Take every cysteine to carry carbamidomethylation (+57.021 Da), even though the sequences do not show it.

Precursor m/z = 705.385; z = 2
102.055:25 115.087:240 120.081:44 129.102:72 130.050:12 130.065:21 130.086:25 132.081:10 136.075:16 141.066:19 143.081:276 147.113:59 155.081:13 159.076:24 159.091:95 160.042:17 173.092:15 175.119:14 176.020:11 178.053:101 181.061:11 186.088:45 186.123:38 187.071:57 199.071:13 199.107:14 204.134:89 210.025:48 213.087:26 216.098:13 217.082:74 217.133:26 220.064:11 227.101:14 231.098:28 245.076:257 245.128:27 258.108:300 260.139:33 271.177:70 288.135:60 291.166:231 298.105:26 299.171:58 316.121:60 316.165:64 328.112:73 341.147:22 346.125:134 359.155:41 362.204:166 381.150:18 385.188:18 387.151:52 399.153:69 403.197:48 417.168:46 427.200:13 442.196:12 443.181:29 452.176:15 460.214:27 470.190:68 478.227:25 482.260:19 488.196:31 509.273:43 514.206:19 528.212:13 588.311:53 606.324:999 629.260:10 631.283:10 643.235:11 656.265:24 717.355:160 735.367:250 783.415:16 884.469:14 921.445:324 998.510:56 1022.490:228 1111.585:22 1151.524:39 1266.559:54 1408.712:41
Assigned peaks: 129.10 y1-H2O; 271.18 a4; 147.11 y1; 299.17 b4; 998.51 y9; 186.09 b3; 509.27 b6-NH3; 130.09 y1-NH3; 1111.59 y10; 482.26 y4; 783.42 y7; 136.08 Imm-Y; 884.47 y8
Assignment: GGAIINTTSITAYK
Match confidence: probable, 90%
Other candidates: none in contention
Modifications: none
Chemical formula: C62H104N16O21
Calculated mass: 1408.7562 Da
Intensity explained: 8%
Bond coverage: 7 of 13
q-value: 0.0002
Precursor neutral mass: 1408.755 Da
Order not shown by the fragments: G1-A3, T8-I10, T11-Y13

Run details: Peptides were generated by digestion with trypsin. Acquired on Orbitrap Fusion. Processing: isotope clusters collapsed and converted to charge 1; other peaks left as measured.